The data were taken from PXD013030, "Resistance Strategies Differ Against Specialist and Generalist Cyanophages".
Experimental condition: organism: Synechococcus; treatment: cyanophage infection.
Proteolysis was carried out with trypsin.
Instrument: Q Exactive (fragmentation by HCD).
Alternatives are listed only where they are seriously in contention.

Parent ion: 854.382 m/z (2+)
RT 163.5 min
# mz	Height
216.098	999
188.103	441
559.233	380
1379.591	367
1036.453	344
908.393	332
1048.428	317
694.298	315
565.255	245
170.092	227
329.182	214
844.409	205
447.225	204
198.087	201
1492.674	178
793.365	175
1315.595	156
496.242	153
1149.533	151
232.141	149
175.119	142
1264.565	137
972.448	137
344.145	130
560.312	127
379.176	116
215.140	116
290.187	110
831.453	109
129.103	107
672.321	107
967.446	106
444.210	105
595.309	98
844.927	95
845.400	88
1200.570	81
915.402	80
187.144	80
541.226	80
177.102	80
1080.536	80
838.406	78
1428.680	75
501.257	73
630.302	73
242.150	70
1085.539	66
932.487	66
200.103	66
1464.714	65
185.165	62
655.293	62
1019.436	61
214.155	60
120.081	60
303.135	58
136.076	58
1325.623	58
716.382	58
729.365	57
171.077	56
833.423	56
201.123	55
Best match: (+57.02)-SAIDDLQDVEWM(+15.99)GR
ID confidence: 70%
Neutral mass: 1706.749 Da
Identified fragments: 175.119 y1, 232.141 y2, 379.176 y3, 565.255 y4, 694.298 y5, 793.365 y6, 908.393 y7, 1036.453 y8, 1149.533 y9, 1264.565 y10, 1379.591 y11, 1492.674 y12, 216.098 b2, 329.182 b3, 444.210 b4, 559.233 b5, 672.321 b6, 915.402 b8, 501.257 y4-CH4SO, 630.302 y5-CH4SO, 729.365 y6-CH4SO, 972.448 y8-CH4SO, 1085.539 y9-CH4SO, 1200.570 y10-CH4SO, 1315.595 y11-CH4SO, 1428.680 y12-CH4SO, 198.087 b2-H2O, 541.226 b5-H2O, 188.103 a2, 214.155 int. LQ-CO, 242.150 int. LQ, 344.145 int. IDD